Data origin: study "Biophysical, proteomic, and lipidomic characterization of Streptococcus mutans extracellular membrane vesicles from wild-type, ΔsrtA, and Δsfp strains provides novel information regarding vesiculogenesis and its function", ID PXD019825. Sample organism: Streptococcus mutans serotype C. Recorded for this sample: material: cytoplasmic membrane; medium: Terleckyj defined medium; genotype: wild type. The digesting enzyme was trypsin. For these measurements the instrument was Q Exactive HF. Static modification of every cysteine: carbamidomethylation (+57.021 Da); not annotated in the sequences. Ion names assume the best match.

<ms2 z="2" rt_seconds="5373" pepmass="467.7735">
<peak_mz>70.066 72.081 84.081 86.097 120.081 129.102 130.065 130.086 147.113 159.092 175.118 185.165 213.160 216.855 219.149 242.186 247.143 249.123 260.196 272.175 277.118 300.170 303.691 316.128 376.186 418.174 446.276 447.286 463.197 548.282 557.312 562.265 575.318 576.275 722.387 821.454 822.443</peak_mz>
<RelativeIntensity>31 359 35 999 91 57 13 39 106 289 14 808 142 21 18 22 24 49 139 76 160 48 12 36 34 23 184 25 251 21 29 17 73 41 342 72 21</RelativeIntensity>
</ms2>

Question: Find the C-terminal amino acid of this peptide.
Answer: Lysine (K)

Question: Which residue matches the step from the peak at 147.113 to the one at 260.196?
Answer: With a residue mass of 113.084, leucine or isoleucine (L/I) matches the gap of 113.083.

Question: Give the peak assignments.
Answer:
86.097: imm(L/I)
185.165: a2
72.081: imm(V)
722.387: y5
159.092: imm(W)
463.197: FEW internal
446.276: y3
277.118: FE internal
213.160: b2
260.196: y2
147.113: y1
120.081: imm(F)
272.175: WL-CO internal
575.318: y4
821.454: y6
129.102: y1-H2O
249.123: FE-CO internal
300.170: WL internal
130.086: y1-NH3
316.128: EW internal
84.081: imm(K-NH3)
376.186: VFE internal
557.312: y4-H2O
247.143: VF internal
242.186: y2-H2O
219.149: VF-CO internal
562.265: VFEW internal

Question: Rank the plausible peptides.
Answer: LVFEWLK - 0.99

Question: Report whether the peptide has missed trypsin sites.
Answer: Missed sites: 0.